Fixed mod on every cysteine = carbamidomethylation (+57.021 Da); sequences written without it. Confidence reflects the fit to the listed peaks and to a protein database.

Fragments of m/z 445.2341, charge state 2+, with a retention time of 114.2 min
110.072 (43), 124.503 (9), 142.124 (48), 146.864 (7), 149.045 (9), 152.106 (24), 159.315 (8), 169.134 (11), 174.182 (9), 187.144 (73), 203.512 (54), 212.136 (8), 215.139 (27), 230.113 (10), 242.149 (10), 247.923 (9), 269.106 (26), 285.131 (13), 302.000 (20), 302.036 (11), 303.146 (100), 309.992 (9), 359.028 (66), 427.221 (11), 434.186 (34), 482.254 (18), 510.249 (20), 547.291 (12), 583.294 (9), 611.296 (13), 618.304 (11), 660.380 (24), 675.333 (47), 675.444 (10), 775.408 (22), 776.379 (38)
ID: LTGAIMHF
P(correct): 0.99
Formula: C41H64N10O10S | Calculated monoisotopic mass: 888.4528 Da | Matched intensity: 48% | Cleavages seen: 5 of 7 | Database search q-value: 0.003 | Observed mass: 888.454 Da | Order not shown by the fragments: A4-I5, H7-F8
Peak annotations:
303.146 → y2
434.186 → y3
618.304 → y5
675.333 → y6
776.379 → y7
215.139 → b2
187.144 → a2
230.113 → internal-TGA
242.149 → internal-GAI
269.106 → internal-MH
110.072 → Imm-H

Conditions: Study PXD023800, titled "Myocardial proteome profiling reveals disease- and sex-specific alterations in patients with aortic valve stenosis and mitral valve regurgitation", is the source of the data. Sample species: Homo sapiens. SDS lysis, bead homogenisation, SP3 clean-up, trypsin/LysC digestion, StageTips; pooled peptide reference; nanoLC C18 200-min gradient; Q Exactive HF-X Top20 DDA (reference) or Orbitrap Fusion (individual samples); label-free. Experimental condition: run type: pooled QC; method: Q Exactive HF-X, label-free data-dependent acquisition, unfractionated. Cleaved with trypsin. Fragmentation | HCD.